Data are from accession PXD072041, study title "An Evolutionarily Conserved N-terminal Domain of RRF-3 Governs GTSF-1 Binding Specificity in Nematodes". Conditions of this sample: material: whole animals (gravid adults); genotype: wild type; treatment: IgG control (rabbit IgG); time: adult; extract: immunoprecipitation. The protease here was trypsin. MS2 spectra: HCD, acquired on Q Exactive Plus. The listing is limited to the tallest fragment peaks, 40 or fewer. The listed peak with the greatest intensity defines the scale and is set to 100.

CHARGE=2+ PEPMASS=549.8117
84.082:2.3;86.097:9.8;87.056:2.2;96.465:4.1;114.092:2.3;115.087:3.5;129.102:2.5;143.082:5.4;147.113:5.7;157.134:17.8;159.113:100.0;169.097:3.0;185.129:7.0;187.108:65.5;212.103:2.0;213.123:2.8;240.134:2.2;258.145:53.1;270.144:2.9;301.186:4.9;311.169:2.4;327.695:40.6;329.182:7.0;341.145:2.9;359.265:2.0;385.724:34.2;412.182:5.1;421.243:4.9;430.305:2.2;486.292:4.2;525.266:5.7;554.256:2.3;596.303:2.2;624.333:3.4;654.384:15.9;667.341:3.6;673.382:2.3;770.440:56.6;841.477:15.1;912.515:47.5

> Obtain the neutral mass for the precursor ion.
1097.609 Da [(m/z − 1.00728) × 2].

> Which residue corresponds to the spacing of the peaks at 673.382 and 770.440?
Subtraction gives 97.058, which matches the residue mass of proline (P) (97.053).

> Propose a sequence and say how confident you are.
SVAAPNEAIVK
Probability: 99%
Not ruled out: none

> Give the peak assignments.
84.082 -> imm(K-NH3), 86.097 -> imm(L/I), 87.056 -> imm(N), 115.087 -> internal AA-CO, 129.102 -> y1-H2O, 143.082 -> internal AA, 147.113 -> y1, 157.134 -> internal AI-CO, 159.113 -> a2, 169.097 -> b2-H2O, 185.129 -> internal AI, 187.108 -> b2, 212.103 -> internal PN, 240.134 -> b3-H2O, 258.145 -> b3, 301.186 -> a4, 311.169 -> b4-H2O, 329.182 -> b4, 341.145 -> internal PNE, 359.265 -> y3, 385.724 -> y7++, 412.182 -> internal APNE, 421.243 -> y8++, 430.305 -> y4, 525.266 -> internal PNEAI, 624.333 -> internal PNEAIV, 673.382 -> y6, 770.440 -> y7, 841.477 -> y8, 912.515 -> y9

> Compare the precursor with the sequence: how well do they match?
m/z calculated: 549.8113. Resulting error: +0.7 ppm.